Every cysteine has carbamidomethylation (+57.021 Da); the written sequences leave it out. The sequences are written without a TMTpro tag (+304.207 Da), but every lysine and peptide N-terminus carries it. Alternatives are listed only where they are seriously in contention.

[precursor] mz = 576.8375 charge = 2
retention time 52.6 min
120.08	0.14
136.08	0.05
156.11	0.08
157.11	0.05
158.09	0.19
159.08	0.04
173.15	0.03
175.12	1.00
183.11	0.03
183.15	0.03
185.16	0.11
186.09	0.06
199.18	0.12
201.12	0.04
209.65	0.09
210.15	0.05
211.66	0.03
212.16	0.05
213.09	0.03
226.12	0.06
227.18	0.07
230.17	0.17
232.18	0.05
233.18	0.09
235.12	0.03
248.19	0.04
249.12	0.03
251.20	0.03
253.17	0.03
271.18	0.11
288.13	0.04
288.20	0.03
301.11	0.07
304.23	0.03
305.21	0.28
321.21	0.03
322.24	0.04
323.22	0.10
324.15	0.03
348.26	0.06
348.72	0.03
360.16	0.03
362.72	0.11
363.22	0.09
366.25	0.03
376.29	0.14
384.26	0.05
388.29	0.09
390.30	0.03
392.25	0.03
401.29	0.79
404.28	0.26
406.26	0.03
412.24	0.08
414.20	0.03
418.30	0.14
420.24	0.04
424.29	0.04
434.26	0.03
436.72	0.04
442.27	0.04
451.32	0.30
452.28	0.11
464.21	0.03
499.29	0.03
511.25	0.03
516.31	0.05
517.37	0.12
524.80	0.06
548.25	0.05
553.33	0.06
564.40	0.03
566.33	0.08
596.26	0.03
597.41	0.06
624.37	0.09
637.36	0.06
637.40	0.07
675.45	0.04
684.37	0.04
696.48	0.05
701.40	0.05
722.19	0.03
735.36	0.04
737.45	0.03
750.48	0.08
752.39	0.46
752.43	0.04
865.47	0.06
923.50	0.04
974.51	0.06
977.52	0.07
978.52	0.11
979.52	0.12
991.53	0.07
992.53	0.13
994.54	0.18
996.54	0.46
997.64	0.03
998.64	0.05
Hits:
- FNADLLR: 0.98
Modifications: only the fixed ones | Molecular formula: C46[13C]7H86N12[15N]2O14 | Error: -1.6 ppm | Intensity explained: 40% | Backbone bonds with an ion: 6 of 6 | Protein match: BMP/retinoic acid-inducible neural-specific protein 1 (Brinp1, Q925T8)
Fragment ions: immonium F = 120.08; y1-H2O = 157.11; y1-NH3 = 158.09; y1 = 175.12; y2-NH3 = 271.18; y2 = 288.20; int NAD = 301.11; whole tag = 305.21; y3-NH3 = 384.26; y3 = 401.29; int NADL = 414.20; a1 = 424.29; b1 = 452.28; y4-NH3 = 499.29; y4 = 516.31; b2 = 566.33; b3 = 637.36; y6-NH3 = 684.37; y6 = 701.40; b4-NH3 = 735.36; b4 = 752.39; b5 = 865.47

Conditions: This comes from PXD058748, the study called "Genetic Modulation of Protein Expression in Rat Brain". Species sampled: Rattus norvegicus. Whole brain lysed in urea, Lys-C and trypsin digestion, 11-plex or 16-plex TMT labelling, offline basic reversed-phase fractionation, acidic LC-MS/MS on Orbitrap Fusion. Experimental condition: material: whole brain. Protein digestion was performed with trypsin. The fragmentation method was HCD, and the measurements were made on Orbitrap Fusion.